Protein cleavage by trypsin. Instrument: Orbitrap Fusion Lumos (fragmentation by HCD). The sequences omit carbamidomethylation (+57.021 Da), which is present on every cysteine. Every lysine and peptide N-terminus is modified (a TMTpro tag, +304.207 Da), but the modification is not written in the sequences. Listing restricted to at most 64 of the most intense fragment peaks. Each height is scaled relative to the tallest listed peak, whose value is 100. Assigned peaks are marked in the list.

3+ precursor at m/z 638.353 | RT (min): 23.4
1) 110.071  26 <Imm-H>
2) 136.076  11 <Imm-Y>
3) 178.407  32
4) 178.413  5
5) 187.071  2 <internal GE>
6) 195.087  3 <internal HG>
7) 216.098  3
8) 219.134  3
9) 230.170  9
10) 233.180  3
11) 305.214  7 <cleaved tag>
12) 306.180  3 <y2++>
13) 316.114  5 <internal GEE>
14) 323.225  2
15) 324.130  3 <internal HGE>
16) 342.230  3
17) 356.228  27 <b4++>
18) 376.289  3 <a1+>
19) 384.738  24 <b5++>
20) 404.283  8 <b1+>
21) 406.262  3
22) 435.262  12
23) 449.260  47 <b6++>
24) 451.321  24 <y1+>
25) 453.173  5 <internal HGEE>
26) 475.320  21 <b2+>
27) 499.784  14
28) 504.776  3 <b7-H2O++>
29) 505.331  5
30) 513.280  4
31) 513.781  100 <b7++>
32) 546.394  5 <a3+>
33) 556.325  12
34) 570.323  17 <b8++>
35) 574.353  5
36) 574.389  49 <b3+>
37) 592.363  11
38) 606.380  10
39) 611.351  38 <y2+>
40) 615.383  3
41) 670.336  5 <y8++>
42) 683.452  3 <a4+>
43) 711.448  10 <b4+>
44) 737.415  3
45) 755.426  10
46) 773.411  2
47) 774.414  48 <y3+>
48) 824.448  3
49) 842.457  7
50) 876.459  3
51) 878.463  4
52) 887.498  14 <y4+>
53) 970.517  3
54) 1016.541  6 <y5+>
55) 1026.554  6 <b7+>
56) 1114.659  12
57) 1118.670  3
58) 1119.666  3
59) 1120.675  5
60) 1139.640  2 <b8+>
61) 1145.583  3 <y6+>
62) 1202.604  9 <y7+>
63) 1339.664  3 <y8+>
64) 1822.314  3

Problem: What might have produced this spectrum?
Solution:
#1 VAVHGEEIYCK (firm, 99%)

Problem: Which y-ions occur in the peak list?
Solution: y1, y2, y3, y4, y5, y6, y7 and y8.

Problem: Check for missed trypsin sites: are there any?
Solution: No, none.

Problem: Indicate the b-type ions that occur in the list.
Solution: b1, b2, b3, b4, b5, b6, b7 and b8.

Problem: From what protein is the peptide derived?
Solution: Cysteine and glycine-rich protein 1 (CSRP1, P21291), residues 49 to 59.